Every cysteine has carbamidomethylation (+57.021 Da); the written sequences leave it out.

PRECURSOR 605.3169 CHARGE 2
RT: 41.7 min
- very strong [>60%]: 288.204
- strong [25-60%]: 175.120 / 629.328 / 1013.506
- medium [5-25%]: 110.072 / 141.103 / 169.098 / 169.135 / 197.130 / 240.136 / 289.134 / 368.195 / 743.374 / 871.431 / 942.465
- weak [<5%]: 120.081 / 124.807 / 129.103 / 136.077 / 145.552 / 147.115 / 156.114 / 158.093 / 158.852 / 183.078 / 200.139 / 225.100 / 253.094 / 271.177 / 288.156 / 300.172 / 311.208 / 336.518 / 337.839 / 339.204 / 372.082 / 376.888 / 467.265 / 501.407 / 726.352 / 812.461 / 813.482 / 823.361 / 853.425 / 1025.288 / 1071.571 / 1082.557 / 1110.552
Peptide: VPAAQNPEDLR
Certainty: confident
Modifications: none
Error: +3.5 ppm
Matched intensity: 77%
Cleavages seen: 8 of 10
From protein: GATOR1 complex protein NPRL3 (NPRL3, Q12980)
Protein positions: 501-511
Precursor neutral mass: 1208.619 Da
Order not fixed by the main ion series: P7-D9
What each peak is:
175.120,y1
288.204,y2
629.328,y5
743.374,y6
871.431,y7
942.465,y8
1013.506,y9
1110.552,y10
197.130,b2
339.204,b4
467.265,b5
158.093,y1-NH3
271.177,y2-NH3
726.352,y6-NH3
853.425,y7-H2O
169.135,a2
311.208,a4
141.103,int PA-CO
169.098,int PA
240.136,int PAA
368.195,int PAAQ

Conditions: Biological source: Homo sapiens. Fragmented using HCD.